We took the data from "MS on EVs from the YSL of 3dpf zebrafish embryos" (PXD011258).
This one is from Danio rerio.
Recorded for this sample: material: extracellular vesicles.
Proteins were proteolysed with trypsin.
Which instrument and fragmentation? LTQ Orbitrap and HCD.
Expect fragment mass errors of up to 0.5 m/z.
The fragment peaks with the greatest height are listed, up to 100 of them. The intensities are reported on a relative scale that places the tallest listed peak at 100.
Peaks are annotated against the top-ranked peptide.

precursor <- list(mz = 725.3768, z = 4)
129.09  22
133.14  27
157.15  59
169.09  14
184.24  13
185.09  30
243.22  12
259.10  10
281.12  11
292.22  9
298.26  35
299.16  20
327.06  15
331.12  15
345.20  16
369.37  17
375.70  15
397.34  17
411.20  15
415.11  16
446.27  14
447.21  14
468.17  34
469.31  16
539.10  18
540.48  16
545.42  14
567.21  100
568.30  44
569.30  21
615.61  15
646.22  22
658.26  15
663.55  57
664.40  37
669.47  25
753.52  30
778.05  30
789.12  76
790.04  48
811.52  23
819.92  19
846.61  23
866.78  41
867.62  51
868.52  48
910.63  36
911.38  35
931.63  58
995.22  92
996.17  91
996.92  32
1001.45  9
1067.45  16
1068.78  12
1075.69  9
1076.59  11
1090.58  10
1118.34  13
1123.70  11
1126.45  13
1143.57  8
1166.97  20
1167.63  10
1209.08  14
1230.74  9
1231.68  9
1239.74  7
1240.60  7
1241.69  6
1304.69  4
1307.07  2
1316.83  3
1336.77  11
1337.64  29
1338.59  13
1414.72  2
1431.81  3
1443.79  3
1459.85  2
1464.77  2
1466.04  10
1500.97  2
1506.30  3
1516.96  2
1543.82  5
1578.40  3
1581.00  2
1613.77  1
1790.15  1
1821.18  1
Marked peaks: y4 (446.27), y10 (1126.45), y11 (1239.74), y12 (1336.77), y13 (1464.77), y14++ (789.12), y16++ (910.63), y18+++ (663.55), y21++ (1166.97), y21+++ (778.05), b2 (298.26), b3 (397.34), b4 (468.17), b5 (567.21), b10++ (540.48), b19++ (1076.59), y1-H2O (129.09), b19-H2O++ (1067.45), y6 or b6-H2O (646.22), y20++ or b20-H2O++ (1118.34), b5 13C (568.30), y11 13C (1240.60)
Likeliest peptide: HC[Carbamidomethyl]VAVPSC[Carbamidomethyl]PAELLKPIHEITAEAIS[Formyl]K [low]; else HC[Carbamidomethyl]VAVPSC[Carbamidomethyl]PAELLKPIHEITAEAISK[Formyl] [very low]
The fragments leave the site open.
Protein's organism: Danio rerio